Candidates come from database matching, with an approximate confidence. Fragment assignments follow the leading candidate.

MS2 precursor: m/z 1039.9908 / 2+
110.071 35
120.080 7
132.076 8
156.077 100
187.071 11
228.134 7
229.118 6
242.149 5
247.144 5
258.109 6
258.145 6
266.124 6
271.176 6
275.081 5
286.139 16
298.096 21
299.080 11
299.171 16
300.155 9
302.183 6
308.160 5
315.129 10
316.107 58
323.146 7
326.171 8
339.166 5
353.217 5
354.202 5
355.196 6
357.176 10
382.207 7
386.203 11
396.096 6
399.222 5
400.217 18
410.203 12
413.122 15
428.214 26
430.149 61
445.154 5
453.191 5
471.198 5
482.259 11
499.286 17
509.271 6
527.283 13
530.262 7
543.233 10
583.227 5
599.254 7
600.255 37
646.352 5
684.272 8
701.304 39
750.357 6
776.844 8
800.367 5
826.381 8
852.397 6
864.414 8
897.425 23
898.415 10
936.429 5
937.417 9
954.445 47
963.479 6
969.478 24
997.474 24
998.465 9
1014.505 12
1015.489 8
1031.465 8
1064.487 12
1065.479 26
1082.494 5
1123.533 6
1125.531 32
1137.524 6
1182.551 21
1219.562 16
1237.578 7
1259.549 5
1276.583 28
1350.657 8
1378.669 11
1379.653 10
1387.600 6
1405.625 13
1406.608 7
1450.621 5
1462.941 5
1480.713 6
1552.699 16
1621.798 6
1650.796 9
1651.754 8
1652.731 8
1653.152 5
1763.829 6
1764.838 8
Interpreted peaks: 110.071 = imm H, 120.080 = imm F, 156.077 = y1, 187.071 = int(GE), 228.134 = int(IN), 229.118 = int(EV), 242.149 = b3, 247.144 = int(VF), 258.145 = int(VTG), 266.124 = int(HQ), 271.176 = a4, 275.081 = int(NC(+57.02)), 286.139 = int(GEV), 298.096 = y2-18, 299.171 = b4, 300.155 = int(IGE), 316.107 = y2, 323.146 = int(GHQ), 355.196 = int(GPVT), 357.176 = int(GIGE), 382.207 = int(QGPV), 386.203 = int(TGIN), 399.222 = int(IGEV), 400.217 = a5, 410.203 = b5-18, 413.122 = y3-17, 428.214 = b5, 430.149 = y3, 471.198 = int(FEGH), 499.286 = a6, 509.271 = b6-18, 527.283 = b6, 543.233 = y4, 583.227 = y5-17, 600.255 = y5, 684.272 = y6-17, 701.304 = y6, 776.844 = y14^2+, 800.367 = y7, 826.381 = y15^2+, 897.425 = y8, 936.429 = y9-18, 937.417 = y9-17, 954.445 = y9, 969.478 = a10, 997.474 = b10, 1031.465 = precursor-17^2+, 1064.487 = y10-18, 1065.479 = y10-17, 1082.494 = y10, 1125.531 = b11, 1182.551 = b12, 1219.562 = y11, 1259.549 = y12-17, 1276.583 = y12, 1378.669 = b14, 1405.625 = y13, 1552.699 = y14, 1651.754 = y15
First choice: AGIGEVFEGHQGPVTGINC(+57.02)H (0.99)
Mods: carbamidomethylation on C19
Molecular formula: C89H135N27O29S
Calculated monoisotopic mass: 2077.9640 Da
Source protein: Cytoplasmic dynein 1 intermediate chain 1 (DYNC1I1, O14576)
Position in protein: 474-493
Stretches of unproven order: A1-I3

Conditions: Sample from Homo sapiens. Sample conditions: clinical group: histologically normal; time: adult; material: urinary bladder; extract: basic reversed-phase peptide fractionation; method: basic reversed-phase fractionation, LTQ Orbitrap Elite; fraction: 10. How were the ions fragmented? By HCD.